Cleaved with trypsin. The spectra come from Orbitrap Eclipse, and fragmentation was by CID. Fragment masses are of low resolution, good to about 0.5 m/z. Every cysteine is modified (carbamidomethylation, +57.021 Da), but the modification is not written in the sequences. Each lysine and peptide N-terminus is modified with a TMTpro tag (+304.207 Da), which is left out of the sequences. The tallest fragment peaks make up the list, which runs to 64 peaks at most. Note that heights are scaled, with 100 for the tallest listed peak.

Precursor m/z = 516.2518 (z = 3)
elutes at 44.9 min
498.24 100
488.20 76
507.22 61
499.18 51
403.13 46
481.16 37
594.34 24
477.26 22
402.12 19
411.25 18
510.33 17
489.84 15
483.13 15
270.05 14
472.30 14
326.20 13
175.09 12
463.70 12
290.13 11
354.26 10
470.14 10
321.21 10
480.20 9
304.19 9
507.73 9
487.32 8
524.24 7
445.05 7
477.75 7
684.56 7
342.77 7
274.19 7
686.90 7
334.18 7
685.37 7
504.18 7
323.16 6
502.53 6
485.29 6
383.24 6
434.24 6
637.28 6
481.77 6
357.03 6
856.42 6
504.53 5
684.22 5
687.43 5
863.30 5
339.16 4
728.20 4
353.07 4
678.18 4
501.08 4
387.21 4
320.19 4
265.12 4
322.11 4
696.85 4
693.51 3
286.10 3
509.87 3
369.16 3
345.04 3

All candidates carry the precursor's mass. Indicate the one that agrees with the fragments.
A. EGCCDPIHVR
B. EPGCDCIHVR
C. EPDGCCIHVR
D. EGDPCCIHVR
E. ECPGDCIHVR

It is E, ECPGDCIHVR. Number of matched b and y ions: 8 for A, 11 for B, 10 for C, 10 for D and 13 for E.

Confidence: 0.99
Interpreted peaks: 175.09 -> y1; 274.19 -> y2; 411.25 -> y3; 524.24 -> y4; 684.22 -> y5; 342.77 -> y5^2; 856.42 -> y7; 477.26 -> y8^2; 434.24 -> b1; 594.34 -> b2; 863.30 -> b5; 637.28 -> b8^2; 686.90 -> b9^2; 507.22 -> y4-17; 510.33 -> prec-18^3